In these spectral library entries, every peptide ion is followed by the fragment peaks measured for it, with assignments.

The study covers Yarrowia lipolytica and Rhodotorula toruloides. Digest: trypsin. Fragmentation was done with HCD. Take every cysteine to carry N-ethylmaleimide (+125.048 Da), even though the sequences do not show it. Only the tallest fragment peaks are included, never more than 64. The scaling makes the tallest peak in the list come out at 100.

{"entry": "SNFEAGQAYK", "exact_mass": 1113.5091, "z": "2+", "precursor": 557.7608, "mass": [110.070,115.050,120.080,129.102,130.086,134.326,136.074,147.112,148.002,157.060,167.044,174.086,175.118,178.314,185.055,186.088,199.180,202.081,211.582,215.393,234.121,241.591,249.122,257.123,262.140,263.144,267.145,277.117,292.165,304.129,310.175,321.157,328.163,332.123,349.151,381.212,433.170,457.220,461.164,472.313,478.194,521.244,528.276,531.236,539.258,548.278,548.763,549.251,566.292,637.330,707.292,748.364,766.373,788.365,826.709,870.695,887.446,913.440,1032.962], "rel": [3,6,18,7,3,2,3,21,3,13,7,7,4,11,15,6,4,81,4,4,5,4,9,4,7,7,4,16,4,19,17,4,5,8,19,16,14,10,10,6,6,5,12,5,6,9,7,4,35,100,4,12,68,4,4,4,6,98,4], "label": ["","","immonium F","y1-H2O","y1-NH3","","immonium Y","y1","","","","a2","","","b2-NH3","int(GQ)","","b2","","","","","int(FE-CO)","int(AGQ)","","","","int(FE)","y2-H2O","","y2","a3","int(AGQA)","b3-NH3","b3","y3","","y8++","b4-NH3","","b4","","","","","","prec-H2O++","prec-NH3++","y5","y6","","y7-H2O","y7","","","","","y8",""]}
Posterior probability: 0.99

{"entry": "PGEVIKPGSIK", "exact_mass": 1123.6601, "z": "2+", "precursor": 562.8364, "mass": [110.070,127.085,129.101,130.085,136.075,141.101,147.112,155.080,169.096,175.119,178.306,178.325,204.134,230.079,233.128,242.185,256.129,260.196,261.122,284.123,286.139,302.159,337.188,355.197,370.206,383.192,399.150,411.698,421.280,447.184,447.256,463.192,466.782,468.282,475.785,476.794,483.292,485.799,489.779,496.276,498.788,501.303,514.311,534.216,534.300,545.258,553.261,553.832,611.393,614.682,624.372,629.398,742.481,793.350,815.440,841.551,865.488,946.406,952.587,960.544,970.594,978.557,996.576,1027.615], "rel": [11,9,20,17,16,7,32,30,5,8,7,21,4,6,13,5,9,10,11,91,10,5,6,37,4,78,60,4,5,5,4,5,4,11,9,15,16,27,6,36,6,100,64,5,7,5,6,34,5,4,20,60,89,5,8,53,8,5,6,4,25,21,4,60], "label": ["","a2","y1-H2O","y1-NH3","","","y1","b2","","","","","","","","y2-H2O","a3","y2","","b3","int(GEV)","","","a4","int(KPGS)","b4","","","y8++","","","","","a5","","y9-H2O++","y5-H2O","y9++","b10++","b5","","y5","y10++","","","","","prec-H2O++","y6-H2O","","b6","y6","y7","","","y8","","","y9-H2O","b10-H2O","y9","b10","","y10"]}
Posterior probability: 0.99

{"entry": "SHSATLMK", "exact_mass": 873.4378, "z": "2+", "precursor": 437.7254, "mass": [110.071,129.102,130.086,136.075,147.112,147.126,152.081,166.061,167.092,178.316,179.092,180.076,195.087,197.103,207.087,208.071,215.140,225.072,225.098,242.113,260.123,260.148,264.109,268.165,278.153,278.186,294.119,312.130,345.215,355.197,365.155,373.208,383.166,385.205,391.237,394.210,399.201,411.204,419.714,420.202,428.247,428.720,448.192,458.236,466.204,484.214,486.235,492.277,504.248,510.269,551.292,561.277,563.321,569.303,579.287,597.298,623.298,632.341,641.305,650.352,652.345,692.313,710.327,728.337], "rel": [13,26,26,5,40,2,6,8,7,3,5,4,8,22,5,21,2,2,100,6,6,2,3,3,27,2,6,10,2,10,4,8,4,13,7,39,2,4,3,5,3,35,2,4,17,14,3,6,2,2,5,9,11,5,30,22,2,7,3,89,2,2,6,6], "label": ["immonium H","y1-H2O","y1-NH3","","y1","","","","","","","","","a2","b2-H2O","","int(TL)","","b2","int(SAT-H2O)","int(SAT)","","","","y2","","b3-H2O","b3","","","b4-H2O","int(SATL)","b4","y7-H2O++","y3","y7++","","","","","","prec-H2O++","","","b5-H2O","b5","","","","","","","y5","a6","b6-H2O","b6","","y6-H2O","","y6","","","b7-H2O","b7"]}
Posterior probability: 0.99